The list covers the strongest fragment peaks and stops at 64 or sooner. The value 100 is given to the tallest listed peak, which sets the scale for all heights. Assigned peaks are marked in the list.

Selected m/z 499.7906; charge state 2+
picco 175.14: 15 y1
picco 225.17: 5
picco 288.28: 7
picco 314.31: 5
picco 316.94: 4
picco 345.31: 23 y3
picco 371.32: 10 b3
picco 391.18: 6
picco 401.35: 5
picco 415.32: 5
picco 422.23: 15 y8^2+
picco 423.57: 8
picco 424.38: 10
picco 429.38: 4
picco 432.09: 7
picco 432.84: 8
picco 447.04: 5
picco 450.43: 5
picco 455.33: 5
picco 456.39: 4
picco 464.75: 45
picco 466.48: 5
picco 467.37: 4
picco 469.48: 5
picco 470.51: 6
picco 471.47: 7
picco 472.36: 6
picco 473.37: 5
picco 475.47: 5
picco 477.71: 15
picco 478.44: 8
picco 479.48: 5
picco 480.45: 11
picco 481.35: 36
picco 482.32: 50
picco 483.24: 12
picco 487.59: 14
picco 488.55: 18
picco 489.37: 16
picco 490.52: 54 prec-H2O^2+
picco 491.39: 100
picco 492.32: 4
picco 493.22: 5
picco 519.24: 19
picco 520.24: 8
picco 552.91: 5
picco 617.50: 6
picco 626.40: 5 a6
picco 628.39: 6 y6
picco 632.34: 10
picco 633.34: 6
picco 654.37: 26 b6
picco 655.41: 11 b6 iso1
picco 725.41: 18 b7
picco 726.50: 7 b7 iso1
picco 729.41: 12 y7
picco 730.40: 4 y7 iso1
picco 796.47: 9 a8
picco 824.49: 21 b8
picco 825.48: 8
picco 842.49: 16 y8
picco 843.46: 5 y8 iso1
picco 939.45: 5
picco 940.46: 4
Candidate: RITGPEAVR, 99%
Cleavages seen: 6 of 8
Stretches of unproven order: G4-E6

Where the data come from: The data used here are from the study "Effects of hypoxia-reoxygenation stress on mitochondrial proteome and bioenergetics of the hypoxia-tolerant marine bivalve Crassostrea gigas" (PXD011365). Biological source: Magallana gigas. The sample: material: gill mitochondria; extract: phosphoprotein-enriched mitochondrial proteins. Digestion of the proteins employed trypsin. The technique used to fragment the peptides was CID. Fragments were measured at unit resolution, so match them within 0.5 m/z.